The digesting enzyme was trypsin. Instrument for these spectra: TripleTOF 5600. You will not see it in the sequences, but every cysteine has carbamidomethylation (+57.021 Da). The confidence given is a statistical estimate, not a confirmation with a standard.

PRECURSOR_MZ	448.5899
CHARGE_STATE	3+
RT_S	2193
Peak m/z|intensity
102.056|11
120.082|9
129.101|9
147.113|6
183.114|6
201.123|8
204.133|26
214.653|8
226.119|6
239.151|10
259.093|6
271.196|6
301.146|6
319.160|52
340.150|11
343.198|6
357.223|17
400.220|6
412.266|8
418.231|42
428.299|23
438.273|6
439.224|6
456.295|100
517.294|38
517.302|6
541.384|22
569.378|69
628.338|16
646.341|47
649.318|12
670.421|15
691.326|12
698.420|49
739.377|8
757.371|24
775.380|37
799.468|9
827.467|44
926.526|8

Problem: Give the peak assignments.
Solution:
- 147.113: y1
- 204.133: y2
- 319.160: y3
- 418.231: y4
- 517.302: y5
- 646.341: y6
- 775.380: y7
- 357.223: b3
- 456.295: b4
- 569.378: b5
- 698.420: b6
- 827.467: b7
- 926.526: b8
- 129.101: y1-H2O
- 301.146: y3-H2O
- 400.220: y4-H2O
- 628.338: y6-H2O
- 757.371: y7-H2O
- 239.151: b2-NH3
- 428.299: a4
- 541.384: a5
- 670.421: a6
- 799.468: a7
- 183.114: int. TV-H2O
- 201.123: int. TV
- 259.093: int. EE
- 102.056: imm E

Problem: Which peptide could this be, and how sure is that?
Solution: VRTVIEEVVDGK - secure, 99%